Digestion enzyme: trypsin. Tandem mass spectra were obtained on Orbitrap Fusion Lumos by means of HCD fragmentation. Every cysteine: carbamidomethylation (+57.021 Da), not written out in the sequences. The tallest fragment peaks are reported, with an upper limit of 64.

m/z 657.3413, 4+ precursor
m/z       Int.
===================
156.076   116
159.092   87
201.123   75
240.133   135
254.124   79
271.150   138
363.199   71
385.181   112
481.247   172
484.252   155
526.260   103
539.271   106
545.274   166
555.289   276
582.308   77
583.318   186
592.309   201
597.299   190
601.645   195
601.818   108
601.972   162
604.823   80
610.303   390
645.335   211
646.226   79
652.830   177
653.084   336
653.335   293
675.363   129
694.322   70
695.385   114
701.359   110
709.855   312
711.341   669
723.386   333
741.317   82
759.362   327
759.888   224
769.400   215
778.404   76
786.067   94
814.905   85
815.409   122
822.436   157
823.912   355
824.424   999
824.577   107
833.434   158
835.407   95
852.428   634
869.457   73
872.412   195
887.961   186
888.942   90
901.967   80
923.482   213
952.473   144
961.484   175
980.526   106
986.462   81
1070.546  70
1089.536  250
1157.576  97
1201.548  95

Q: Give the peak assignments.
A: 363.199 y3 +STR; 526.260 y4 +Y; 597.299 y5 +A; 711.341 y6 +N; 824.424 y7 +L; 961.484 y8 +H; 481.247 y8²⁺; 1089.536 y10 +GA; 545.274 y10²⁺; 601.818 y11²⁺ +I; 645.335 y12²⁺ +S; 709.855 y13²⁺ +E; 823.912 y15²⁺ +EV; 887.961 y16²⁺ +K; 592.309 y16³⁺; 952.473 y17²⁺ +E; 786.067 y22³⁺; 271.150 b2 +NR; 539.271 b5 +PGN; 610.303 b6 +A; 723.386 b7 +L; 852.428 b8 +E; 980.526 b9 +K; 555.289 b10²⁺ +E; 604.823 b11²⁺ +V; 769.400 b14²⁺ +ESI; 833.434 b16²⁺ +GA; 901.967 b17²⁺ +H; 601.645 b17³⁺; 694.322 y6-NH3; 814.905 y15-H2O²⁺; 815.409 y15-NH3²⁺; 254.124 b2-NH3; 835.407 b8-NH3; 582.308 a6; 652.830 precursor-H2O⁴⁺; 653.084 precursor-NH3⁴⁺; 201.123 int. SI; 653.335 precursor-NH3⁴⁺ isotope

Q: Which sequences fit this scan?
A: NRPGNALEKEVESIGAHLNAYSTR
Estimated probability: 0.99
Runners-up: -